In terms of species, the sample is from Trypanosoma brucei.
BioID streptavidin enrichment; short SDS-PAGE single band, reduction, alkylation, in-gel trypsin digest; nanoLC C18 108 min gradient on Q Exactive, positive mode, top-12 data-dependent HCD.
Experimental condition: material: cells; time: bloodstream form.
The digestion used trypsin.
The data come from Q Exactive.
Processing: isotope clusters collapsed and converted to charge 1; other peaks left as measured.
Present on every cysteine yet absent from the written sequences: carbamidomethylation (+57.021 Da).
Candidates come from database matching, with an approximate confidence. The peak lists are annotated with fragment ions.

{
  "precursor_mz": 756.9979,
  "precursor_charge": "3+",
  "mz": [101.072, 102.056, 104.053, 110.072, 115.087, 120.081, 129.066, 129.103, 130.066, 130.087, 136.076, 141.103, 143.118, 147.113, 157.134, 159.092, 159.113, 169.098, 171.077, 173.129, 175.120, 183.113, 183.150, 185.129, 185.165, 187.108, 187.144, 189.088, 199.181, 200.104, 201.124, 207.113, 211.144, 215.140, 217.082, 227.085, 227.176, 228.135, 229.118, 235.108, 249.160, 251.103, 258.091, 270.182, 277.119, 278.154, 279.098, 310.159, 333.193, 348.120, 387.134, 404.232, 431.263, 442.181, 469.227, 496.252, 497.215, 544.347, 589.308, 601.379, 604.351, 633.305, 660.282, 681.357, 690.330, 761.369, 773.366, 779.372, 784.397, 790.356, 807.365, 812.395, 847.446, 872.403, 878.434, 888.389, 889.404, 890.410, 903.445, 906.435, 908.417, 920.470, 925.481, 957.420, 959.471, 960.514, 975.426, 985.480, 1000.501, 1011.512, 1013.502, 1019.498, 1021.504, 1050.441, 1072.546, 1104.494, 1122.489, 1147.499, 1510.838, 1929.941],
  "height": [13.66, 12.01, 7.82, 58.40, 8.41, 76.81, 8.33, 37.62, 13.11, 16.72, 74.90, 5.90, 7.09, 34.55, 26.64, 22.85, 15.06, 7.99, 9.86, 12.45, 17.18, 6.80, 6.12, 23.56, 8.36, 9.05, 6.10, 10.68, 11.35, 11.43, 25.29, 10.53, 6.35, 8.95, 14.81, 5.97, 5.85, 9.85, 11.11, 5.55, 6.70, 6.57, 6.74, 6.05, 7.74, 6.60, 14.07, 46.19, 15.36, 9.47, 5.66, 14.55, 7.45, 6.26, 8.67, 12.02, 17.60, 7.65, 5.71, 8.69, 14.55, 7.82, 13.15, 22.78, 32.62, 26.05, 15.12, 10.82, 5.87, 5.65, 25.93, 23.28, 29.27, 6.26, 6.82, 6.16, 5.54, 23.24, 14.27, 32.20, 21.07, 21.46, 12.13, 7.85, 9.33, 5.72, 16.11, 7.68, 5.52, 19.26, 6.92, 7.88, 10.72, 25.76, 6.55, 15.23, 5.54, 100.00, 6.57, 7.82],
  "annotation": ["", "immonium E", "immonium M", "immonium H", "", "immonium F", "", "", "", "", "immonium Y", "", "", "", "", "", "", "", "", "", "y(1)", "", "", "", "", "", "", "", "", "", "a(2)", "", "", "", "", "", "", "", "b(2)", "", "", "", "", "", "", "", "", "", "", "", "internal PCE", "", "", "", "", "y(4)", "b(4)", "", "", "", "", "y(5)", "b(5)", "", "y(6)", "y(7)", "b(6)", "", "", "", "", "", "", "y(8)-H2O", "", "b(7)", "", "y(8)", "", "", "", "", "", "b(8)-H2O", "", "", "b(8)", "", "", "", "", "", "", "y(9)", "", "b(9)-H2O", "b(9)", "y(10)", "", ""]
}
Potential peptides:
* DLMHYLDSFPCEAGHSFSR	very high
Mods: only the fixed ones | Theoretical neutral mass: 2267.9728 Da | Intensity explained: 40% | Backbone bonds with an ion: 14 of 18 | Neutral mass: 2267.972 Da